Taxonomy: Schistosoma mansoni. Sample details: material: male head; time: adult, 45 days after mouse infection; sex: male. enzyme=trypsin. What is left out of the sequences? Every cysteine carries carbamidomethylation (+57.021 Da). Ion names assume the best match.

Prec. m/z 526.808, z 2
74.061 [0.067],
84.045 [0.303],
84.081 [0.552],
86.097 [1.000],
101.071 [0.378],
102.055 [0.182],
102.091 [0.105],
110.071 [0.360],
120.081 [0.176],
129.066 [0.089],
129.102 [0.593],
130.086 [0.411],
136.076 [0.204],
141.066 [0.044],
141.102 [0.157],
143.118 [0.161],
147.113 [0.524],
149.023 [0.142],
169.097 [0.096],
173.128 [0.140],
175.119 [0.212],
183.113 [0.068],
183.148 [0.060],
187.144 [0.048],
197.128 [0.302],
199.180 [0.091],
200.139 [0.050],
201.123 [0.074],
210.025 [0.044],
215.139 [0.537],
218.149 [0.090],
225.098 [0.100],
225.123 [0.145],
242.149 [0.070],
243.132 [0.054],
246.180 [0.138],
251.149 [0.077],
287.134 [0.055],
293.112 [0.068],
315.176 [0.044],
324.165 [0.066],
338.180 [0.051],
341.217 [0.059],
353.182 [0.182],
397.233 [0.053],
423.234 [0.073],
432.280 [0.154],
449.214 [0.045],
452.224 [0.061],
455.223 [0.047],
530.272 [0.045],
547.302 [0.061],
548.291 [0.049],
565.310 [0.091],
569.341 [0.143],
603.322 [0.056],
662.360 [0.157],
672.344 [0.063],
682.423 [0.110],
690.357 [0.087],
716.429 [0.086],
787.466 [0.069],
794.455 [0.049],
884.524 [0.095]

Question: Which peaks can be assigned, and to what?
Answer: 147.113: y1 +K | 246.180: y2 +V | 432.280: y4 +SV | 569.341: y5 +H | 682.423: y6 +L | 243.132: b2 +EL | 129.102: y1-H2O | 130.086: y1-NH3 | 397.233: y7-NH3++ | 225.123: b2-H2O | 353.182: b3-H2O | 603.322: b5-H2O | 690.357: b6-H2O | 102.055: a1 | 215.139: a2 | 225.098: int(HS) | 242.149: int(LQ) | 251.149: int(LH) | 324.165: int(HSV) | 338.180: int(LHS) | 423.234: int(HSVV) | 84.045: imm E-H2O | 84.081: imm K-NH3 | 86.097: imm L/I | 101.071: imm Q | 110.071: imm H

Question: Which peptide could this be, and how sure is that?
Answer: ELQLHSVVK (prob. 99%)

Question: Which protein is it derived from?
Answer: Cysteine protease inhibitor (Cys, Q7YW72), residues 82 to 90.

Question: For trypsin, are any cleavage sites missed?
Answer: No, none.

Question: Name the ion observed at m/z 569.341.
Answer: m/z 569.341 is labelled y5, which refers to the last 5 residues (HSVVK), charge 1+.